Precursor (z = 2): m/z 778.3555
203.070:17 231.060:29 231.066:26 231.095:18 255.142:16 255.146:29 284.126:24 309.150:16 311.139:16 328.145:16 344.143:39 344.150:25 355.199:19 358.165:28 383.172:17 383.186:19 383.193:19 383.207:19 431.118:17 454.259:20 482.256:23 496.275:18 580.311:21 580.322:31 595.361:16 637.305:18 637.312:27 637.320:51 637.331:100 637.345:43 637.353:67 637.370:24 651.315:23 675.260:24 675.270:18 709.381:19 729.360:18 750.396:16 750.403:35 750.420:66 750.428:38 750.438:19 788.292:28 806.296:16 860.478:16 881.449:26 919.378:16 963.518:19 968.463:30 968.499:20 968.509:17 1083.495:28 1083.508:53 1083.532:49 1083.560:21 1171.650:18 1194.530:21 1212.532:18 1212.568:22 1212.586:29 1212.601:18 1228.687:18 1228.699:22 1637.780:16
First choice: DDLEDSMIGPEVVH (0.99)
PTMs: none; Molecular formula: C65H102N16O26S; Mass error: +5.9 ppm; Share of listed intensity explained: 36%; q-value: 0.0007; From protein: Syndecan-4 (SDC4, P31431); Protein's organism: Homo sapiens; Observed mass: 1554.696 Da; Residues whose order the peaks leave open: P10-V12, V13-H14
Assignments: 255.146 = y2, 580.311 = y5, 637.331 = y6, 750.420 = y7, 881.449 = y8, 968.499 = y9, 1083.508 = y10, 1212.568 = y11, 231.060 = b2, 344.143 = b3, 675.260 = b6, 806.296 = b7, 919.378 = b8, 1194.530 = y11-H2O, 788.292 = b7-H2O, 203.070 = a2, 284.126 = internal GPE, 358.165 = internal DLE, 383.193 = internal GPEV

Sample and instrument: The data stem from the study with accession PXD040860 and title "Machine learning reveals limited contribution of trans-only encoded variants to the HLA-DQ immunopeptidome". Sample source (organism): Homo sapiens. Sample details: run type: fraction series; strain: IHW09075; material: HLA-homozygous B lymphoblastoid cells; medium: RPMI with 15% fetal bovine serum and sodium pyruvate; extract: HLA-DQ-bound peptides (SPVL3 antibody affinity eluate); fraction: RP-HPLC fraction 21. Undigested sample; no protease applied. The mass spectrometer was TripleTOF 5600.